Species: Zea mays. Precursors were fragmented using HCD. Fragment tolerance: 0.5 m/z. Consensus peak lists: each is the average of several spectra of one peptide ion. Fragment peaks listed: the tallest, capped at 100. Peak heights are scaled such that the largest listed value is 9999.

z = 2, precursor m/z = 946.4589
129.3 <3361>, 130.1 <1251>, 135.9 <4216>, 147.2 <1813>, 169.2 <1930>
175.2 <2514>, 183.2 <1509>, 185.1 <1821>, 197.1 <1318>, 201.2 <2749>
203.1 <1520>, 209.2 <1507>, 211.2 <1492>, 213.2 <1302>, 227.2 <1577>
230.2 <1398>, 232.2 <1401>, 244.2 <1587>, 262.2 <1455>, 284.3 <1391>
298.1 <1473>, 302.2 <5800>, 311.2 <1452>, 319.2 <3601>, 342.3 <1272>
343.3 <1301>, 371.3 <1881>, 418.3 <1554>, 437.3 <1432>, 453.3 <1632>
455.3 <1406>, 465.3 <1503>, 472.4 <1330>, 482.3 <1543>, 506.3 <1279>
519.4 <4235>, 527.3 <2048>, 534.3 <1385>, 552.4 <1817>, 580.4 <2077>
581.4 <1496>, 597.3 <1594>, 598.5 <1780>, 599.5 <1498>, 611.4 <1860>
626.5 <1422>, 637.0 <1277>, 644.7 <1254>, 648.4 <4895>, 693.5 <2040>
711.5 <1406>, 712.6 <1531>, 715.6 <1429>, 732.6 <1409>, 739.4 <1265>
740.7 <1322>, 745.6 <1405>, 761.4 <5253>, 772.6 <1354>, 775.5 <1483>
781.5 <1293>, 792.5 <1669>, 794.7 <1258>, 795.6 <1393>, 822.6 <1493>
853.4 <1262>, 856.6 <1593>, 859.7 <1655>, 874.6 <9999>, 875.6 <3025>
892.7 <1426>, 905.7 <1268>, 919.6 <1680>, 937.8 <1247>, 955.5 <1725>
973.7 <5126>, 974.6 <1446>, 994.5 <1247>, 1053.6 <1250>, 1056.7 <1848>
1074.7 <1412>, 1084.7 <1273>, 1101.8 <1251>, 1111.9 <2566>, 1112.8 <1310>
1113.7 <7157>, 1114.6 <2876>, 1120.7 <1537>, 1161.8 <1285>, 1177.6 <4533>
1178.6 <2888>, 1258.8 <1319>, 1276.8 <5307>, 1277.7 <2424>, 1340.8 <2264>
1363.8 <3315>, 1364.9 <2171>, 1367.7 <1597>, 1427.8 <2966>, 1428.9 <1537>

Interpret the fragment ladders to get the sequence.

At charge 2+, a precursor m/z of 946.4589 gives a neutral mass of 1890.903 Da.

y fragments, read from the C-terminus, starting with one water and one proton (19.018):
y2 232.2: +213.2 = possibly G + R, or N + V (order not shown)
y3 319.2: +87.0 = S
y4 418.3: +99.1 = V
y5 519.4: +101.1 = T
y6 648.4: +129.0 = E
y7 761.4: +113.0 = L/I
y8 874.6: +113.2 = L/I
y9 973.7: +99.1 = V
y10 1120.7: +147.0 = maybe F, or M(+15.99)
y11 1177.6: +56.9 = G
y12 1340.8: +163.2 = Y
y13 1427.8: +87.0 = S
Gap between the last y ion and the whole peptide (MH+): 464.1 = residues left unassigned

b series (read from the N-terminus; start 1.007, a proton):
b2 203.1: +202.1 = possibly A + M, or C + V, or D + S, or T + T (order not shown)
b3 302.2: +99.1 = V
b4 465.3: +163.1 = Y

What the steps support is (202.1 Da)VYSYG(147.0 Da)VLLETVS(213.2 Da); they leave the rest open. Any L could be I.

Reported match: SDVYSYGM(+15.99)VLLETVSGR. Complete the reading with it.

202.1 = SD (calculated 202.059)
147.0 = M(+15.99) (calculated 147.035)
213.2 = GR (calculated 213.123)
The peptide's calculated mass is 1890.903 Da.

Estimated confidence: 0.99
Marked peaks: 874.6 [y8] | 302.2 [b3] | 761.4 [y7] | 973.7 [y9] | 648.4 [y6] | 1177.6 [y11] | 519.4 [y5] | 135.9 [immonium Y] | 319.2 [y3] | 875.6 [y8 isotope] | 1427.8 [y13] | 1178.6 [y11 isotope] | 175.2 [y1 or a2] | 1340.8 [y12] | 185.1 [b2-H2O] | 418.3 [y4] | 1120.7 [y10] | 1428.9 [y13 isotope] | 203.1 [b2] | 465.3 [b4] | 974.6 [y9 isotope] | 437.3 [a4] | 232.2 [y2] | 284.3 [b3-H2O] | 534.3 [b5-H2O] | 937.8 [precursor-H2O^2+]